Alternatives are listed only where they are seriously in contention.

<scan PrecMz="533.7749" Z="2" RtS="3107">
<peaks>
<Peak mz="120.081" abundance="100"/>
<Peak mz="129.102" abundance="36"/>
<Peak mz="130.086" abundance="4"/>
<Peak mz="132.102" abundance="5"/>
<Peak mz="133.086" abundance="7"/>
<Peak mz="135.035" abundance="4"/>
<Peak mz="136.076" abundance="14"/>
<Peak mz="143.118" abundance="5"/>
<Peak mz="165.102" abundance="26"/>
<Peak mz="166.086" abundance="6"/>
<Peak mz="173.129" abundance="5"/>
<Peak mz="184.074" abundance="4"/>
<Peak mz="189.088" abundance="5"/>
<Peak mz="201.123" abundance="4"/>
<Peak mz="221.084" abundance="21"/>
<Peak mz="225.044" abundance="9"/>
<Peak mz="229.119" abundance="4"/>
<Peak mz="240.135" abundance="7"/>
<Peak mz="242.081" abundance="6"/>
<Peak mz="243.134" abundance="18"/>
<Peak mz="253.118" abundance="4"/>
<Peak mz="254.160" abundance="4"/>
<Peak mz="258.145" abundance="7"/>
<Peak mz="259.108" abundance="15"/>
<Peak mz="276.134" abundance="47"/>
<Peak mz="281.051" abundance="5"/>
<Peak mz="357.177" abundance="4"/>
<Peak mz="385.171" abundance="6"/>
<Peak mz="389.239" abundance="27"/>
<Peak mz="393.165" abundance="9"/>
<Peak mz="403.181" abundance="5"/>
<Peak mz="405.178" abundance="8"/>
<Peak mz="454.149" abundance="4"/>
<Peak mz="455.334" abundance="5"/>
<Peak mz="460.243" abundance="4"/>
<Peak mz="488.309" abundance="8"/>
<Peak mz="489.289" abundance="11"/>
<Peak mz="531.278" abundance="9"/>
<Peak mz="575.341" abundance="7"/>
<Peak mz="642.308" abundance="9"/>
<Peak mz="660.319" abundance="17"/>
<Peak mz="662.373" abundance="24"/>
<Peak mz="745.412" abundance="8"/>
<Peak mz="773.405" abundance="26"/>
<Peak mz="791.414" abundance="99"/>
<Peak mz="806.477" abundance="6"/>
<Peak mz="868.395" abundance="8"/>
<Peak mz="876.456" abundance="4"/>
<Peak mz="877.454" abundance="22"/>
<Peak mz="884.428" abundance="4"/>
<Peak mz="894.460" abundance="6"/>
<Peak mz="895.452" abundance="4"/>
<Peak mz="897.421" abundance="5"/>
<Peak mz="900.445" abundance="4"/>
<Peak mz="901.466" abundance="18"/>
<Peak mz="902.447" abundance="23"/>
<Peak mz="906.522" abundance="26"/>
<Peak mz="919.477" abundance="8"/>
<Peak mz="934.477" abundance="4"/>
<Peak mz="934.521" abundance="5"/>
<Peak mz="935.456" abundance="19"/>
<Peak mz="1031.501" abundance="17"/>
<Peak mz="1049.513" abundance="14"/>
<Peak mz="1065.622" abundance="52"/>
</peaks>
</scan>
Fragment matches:
  132.102 y1
  389.239 y3
  488.309 y4
  575.341 y5
  662.373 y6
  791.414 y7
  919.477 y8
  460.243 y8++
  276.134 b2
  405.178 b3
  935.456 b8
  243.134 y2-H2O
  773.405 y7-H2O
  901.466 y8-H2O
  902.447 y8-NH3
  259.108 b2-NH3
  240.135 int KE-H2O
  258.145 int KE
  403.181 int ESSV
  120.081 F immonium
First choice: FQESSVKEL
Conf.: confident
PTMs: none | Elemental formula: C47H75N11O17 | Calculated monoisotopic mass: 1065.5342 Da | Precursor error: +0.9 ppm | Bond coverage: 7 of 8 | Species: Homo sapiens | Measured neutral mass: 1065.535 Da | Residues whose order the peaks leave open: K7-E8

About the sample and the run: Sample species: Homo sapiens. Recorded for this sample: material: primary tumor tissue (colon); clinical group: gastrointestinal stromal tumor; extract: HLA class I peptides (W6/32 immunoprecipitation). Measurement was carried out with no protease digestion. The spectra were recorded on Orbitrap Ascend.